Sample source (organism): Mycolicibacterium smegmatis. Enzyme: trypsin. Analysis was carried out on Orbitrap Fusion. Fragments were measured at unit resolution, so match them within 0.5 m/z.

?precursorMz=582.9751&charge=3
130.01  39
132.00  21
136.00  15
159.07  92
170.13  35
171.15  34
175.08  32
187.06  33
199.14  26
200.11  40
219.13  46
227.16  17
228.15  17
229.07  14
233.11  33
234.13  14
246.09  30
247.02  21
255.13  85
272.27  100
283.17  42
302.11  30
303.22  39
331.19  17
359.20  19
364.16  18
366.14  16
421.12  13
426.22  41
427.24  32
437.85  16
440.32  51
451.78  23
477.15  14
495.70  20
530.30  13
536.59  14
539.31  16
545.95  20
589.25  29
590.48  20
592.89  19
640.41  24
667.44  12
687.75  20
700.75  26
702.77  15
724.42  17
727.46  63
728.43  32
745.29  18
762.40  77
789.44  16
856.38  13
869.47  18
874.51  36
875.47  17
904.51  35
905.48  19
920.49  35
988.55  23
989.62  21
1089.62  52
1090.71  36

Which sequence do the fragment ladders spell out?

The precursor m/z of 582.9751 at charge 3+ translates to a neutral mass of 1745.903 Da.

y series, reading in from the C-terminus, initial value water plus a proton (19.018):
y1 175.08: +156.06 = R
y2 303.22: +128.14 = K/Q
y3 440.32: +137.10 = H
y4 539.31: +98.99 = V
y5 640.41: +101.10 = T
y6 727.46: +87.05 = S
y7 874.51: +147.05 = F
y8 988.55: +114.04 = N
y9 1089.62: +101.07 = T
Last y -> MH+ (whole peptide): 657.29 = residues not identified by this step

Result: [gap 657.29]TNFSTVH(K/Q)R, incomplete where a mass is shown.

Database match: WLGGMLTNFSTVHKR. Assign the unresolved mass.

- WLGGML: calculated 657.331, observed 657.29
The peptide's calculated mass is 1745.904 Da.

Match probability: 99%
Assignments: {"immonium W": 159.07, "y1": 175.08, "a2": 272.27, "y2": 303.22, "y9+++ or y6++": 364.16, "y7++": 437.85, "y3": 440.32, "y4": 539.31, "y10-H2O++": 592.89, "y5": 640.41, "y11++": 667.44, "y13++": 724.42, "y6": 727.46, "y6 isotope": 728.43, "y7": 874.51, "y7 isotope": 875.47, "y8": 988.55, "y9": 1089.62, "y9 isotope": 1090.71}